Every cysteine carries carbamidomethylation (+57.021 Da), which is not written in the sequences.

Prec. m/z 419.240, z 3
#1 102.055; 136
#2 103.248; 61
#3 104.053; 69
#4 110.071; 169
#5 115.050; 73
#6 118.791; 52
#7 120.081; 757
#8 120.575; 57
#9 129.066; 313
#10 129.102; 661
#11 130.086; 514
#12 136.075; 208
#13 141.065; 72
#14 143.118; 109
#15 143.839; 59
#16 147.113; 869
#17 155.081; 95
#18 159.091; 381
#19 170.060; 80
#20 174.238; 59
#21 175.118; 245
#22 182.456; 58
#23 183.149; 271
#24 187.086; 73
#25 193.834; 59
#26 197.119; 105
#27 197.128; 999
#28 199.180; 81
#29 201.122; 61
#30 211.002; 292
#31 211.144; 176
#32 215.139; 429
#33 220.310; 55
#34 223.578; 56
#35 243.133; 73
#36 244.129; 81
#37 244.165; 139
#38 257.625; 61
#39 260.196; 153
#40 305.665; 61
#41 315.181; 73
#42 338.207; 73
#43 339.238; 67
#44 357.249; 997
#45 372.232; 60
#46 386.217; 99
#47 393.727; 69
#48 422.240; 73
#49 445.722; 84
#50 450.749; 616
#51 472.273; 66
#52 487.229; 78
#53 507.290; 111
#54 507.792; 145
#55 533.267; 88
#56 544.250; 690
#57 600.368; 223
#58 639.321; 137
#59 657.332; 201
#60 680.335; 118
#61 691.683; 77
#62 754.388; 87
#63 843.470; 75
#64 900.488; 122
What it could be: {"EILGGWKDPIK": "almost certain"}
PTMs: none
Chemical formula: C59H94N14O16
Matched intensity: 45%
Backbone bonds with an ion: 9 of 10
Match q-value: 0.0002
Residues the ladder does not order: E1-I2
Explained peaks:
a1	102.06
y1-H2O	129.10
y1-NH3	130.09
y1	147.11
Imm-W	159.09
a2	215.14
b2	243.13
y2	260.20
b3-H2O	338.21
y3-H2O	339.24
y3	357.25
y6²⁺	393.73
y7²⁺	422.24
y8²⁺	450.75
y4	472.27
int. GWKD	487.23
y9²⁺	507.29
y5	600.37
y7	843.47
y8	900.49

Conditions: Derived from Actinia fragacea. Recorded for this sample: extract: SDT buffer protein extract, trypsin digest. Digested with trypsin. These spectra were measured on Q Exactive HF.